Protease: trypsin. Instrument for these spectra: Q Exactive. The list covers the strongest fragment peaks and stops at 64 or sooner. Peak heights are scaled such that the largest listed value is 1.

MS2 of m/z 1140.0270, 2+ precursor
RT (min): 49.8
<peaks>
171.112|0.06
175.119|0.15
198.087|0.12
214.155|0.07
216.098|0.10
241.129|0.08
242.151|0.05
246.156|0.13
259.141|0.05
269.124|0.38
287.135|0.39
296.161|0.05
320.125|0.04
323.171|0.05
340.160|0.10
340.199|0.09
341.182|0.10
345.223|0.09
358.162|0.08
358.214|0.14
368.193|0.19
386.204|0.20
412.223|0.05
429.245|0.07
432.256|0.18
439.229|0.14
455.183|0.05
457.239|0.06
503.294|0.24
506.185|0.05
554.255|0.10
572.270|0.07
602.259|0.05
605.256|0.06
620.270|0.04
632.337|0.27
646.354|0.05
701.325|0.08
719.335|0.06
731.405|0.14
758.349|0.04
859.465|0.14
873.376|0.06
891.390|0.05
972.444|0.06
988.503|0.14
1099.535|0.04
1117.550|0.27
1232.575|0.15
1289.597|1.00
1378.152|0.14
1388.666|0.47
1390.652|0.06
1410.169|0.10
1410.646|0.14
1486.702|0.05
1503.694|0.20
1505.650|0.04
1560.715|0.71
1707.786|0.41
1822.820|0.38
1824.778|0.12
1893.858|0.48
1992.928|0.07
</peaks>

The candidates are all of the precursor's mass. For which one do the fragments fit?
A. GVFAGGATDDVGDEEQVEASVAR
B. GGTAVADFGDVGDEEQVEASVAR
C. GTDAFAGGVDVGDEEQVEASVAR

Chosen: B (GGTAVADFGDVGDEEQVEASVAR). Matches among the b and y ions: 15 for A, 26 for B and 16 for C.

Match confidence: confident
Matched peaks: 171.112 AV internal, 175.119 y1, 198.087 b3-H2O, 216.098 b3, 242.151 AVA internal, 246.156 y2, 259.141 a4, 269.124 b4-H2O, 287.135 b4, 320.125 DFG internal, 345.223 y3, 368.193 b5-H2O, 386.204 b5, 429.245 a6, 432.256 y4, 439.229 b6-H2O, 457.239 b6, 503.294 y5, 554.255 b7-H2O, 572.270 b7, 632.337 y6, 701.325 b8-H2O, 719.335 b8, 731.405 y7, 758.349 b9-H2O, 859.465 y8, 873.376 b10-H2O, 891.390 b10, 972.444 b11-H2O, 988.503 y9, 1099.535 y10-H2O, 1117.550 y10, 1232.575 y11, 1289.597 y12, 1388.666 y13, 1503.694 y14, 1560.715 y15, 1707.786 y16, 1822.820 y17, 1893.858 y18, 1992.928 y19